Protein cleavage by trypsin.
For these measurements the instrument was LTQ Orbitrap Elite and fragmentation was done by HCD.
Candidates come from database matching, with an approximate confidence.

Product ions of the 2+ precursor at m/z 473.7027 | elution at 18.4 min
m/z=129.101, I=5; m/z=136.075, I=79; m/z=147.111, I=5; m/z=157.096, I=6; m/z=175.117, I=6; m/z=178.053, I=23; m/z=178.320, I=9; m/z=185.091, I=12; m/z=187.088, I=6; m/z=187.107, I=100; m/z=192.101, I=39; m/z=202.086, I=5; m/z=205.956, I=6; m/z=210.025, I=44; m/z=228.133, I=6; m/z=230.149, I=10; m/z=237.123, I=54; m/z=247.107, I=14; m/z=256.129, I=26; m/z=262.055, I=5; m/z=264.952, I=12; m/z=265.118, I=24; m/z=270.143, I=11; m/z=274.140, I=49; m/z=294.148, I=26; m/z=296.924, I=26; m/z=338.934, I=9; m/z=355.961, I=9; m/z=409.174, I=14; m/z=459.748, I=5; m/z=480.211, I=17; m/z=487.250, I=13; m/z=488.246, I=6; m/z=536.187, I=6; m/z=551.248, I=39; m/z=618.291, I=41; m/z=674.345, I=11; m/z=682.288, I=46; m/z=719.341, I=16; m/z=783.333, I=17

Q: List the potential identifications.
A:
- YTMAADM(+15.99)K (firm, 99%)

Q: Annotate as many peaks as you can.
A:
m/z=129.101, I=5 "y1-18"; m/z=136.075, I=79 "imm. Y"; m/z=147.111, I=5 "y1"; m/z=157.096, I=6 "?"; m/z=175.117, I=6 "?"; m/z=178.053, I=23 "?"; m/z=178.320, I=9 "?"; m/z=185.091, I=12 "?"; m/z=187.088, I=6 "?"; m/z=187.107, I=100 "?"; m/z=192.101, I=39 "?"; m/z=202.086, I=5 "?"; m/z=205.956, I=6 "?"; m/z=210.025, I=44 "?"; m/z=228.133, I=6 "?"; m/z=230.149, I=10 "y2-64"; m/z=237.123, I=54 "a2"; m/z=247.107, I=14 "b2-18"; m/z=256.129, I=26 "?"; m/z=262.055, I=5 "?"; m/z=264.952, I=12 "?"; m/z=265.118, I=24 "b2"; m/z=270.143, I=11 "?"; m/z=274.140, I=49 "?"; m/z=294.148, I=26 "y2"; m/z=296.924, I=26 "?"; m/z=338.934, I=9 "?"; m/z=355.961, I=9 "?"; m/z=409.174, I=14 "y3"; m/z=459.748, I=5 "?"; m/z=480.211, I=17 "y4"; m/z=487.250, I=13 "y5-64"; m/z=488.246, I=6 "?"; m/z=536.187, I=6 "?"; m/z=551.248, I=39 "y5"; m/z=618.291, I=41 "y6-64"; m/z=674.345, I=11 "?"; m/z=682.288, I=46 "y6"; m/z=719.341, I=16 "y7-64"; m/z=783.333, I=17 "y7"

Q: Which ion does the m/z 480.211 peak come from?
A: The annotation at m/z 480.211 is y4, which stands for the last 4 residues (ADMK), charge 1+.

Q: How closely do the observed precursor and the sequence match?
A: We calculate m/z 473.7041, so the error is -2.9 ppm.

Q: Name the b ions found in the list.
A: b2.